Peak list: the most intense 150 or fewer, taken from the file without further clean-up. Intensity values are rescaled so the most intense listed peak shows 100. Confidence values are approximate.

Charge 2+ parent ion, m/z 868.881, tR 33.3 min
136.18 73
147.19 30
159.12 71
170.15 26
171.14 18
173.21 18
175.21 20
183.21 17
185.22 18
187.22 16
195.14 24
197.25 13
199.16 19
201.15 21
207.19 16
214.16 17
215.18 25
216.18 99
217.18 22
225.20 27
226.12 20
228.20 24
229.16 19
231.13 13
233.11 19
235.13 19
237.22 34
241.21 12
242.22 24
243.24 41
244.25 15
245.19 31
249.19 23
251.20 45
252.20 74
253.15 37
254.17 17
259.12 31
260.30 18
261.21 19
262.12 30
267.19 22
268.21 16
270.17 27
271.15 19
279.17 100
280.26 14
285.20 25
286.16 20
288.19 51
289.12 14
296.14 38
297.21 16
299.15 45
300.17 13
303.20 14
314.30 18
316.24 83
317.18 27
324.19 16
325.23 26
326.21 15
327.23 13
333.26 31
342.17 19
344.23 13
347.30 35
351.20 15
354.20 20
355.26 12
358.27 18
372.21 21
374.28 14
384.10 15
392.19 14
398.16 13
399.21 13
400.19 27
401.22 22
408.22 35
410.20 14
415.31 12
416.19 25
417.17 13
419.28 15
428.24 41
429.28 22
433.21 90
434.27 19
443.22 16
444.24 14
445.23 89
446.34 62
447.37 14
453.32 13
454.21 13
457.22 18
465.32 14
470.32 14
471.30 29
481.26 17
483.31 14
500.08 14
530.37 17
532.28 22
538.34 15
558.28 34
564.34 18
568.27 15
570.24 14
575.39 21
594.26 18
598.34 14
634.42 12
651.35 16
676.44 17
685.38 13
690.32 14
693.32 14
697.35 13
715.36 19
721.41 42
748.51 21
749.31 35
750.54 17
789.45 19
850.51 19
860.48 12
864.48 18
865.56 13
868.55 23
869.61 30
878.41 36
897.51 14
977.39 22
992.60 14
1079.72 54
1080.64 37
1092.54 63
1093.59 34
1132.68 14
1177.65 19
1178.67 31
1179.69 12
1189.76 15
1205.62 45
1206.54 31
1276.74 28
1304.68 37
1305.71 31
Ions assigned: 296.14 (y2+ +NY), 433.21 (y3+ +H), 532.28 (y4+ +V), 279.17 (b2+ +YD), 408.22 (b3+ +E), 749.31 (b6+ +FGH), 878.41 (b7+ +E), 977.39 (b8+ +V), 1092.54 (b9+ +D), 1205.62 (b10+ +L), 1304.68 (b11+ +V), 416.19 (y3-NH3+), 261.21 (b2-H2O+), 594.26 (b5-H2O+), 251.20 (a2+), 721.41 (a6+ or b12++), 434.27 (y3+ iso1), 1093.59 (b9+ iso1), 1206.54 (b10+ iso1), 1305.71 (b11+ iso1)
Shortlist:
1) YDEFGHEVDLVHNY (prob. 99%)
Modified residues: none
Share of listed intensity explained: 21%
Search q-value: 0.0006
Protein match: Hexamerin 70b (Hex70b, Q6J4Q1)
Location: 522-535
Species: Apis mellifera
Residues whose order the peaks leave open: Y1-D2, F4-H6, N13-Y14

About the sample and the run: Biological source: Apis mellifera. The study maps the cell surface proteome (surfaceome) of honey bee hemocytes to catalogue proteins that mediate immune cell interactions. Hemocytes were shaved with trypsin to release surface peptides, which were analysed by shotgun proteomics alongside transcriptomics. The sample: material: hemocytes; extract: cell-surface tryptic shaving peptides. Digest: trypsin. Instrument: Orbitrap Exploris 240; fragmentation: HCD. Low-resolution MS/MS; allow 0.5 m/z on fragment masses.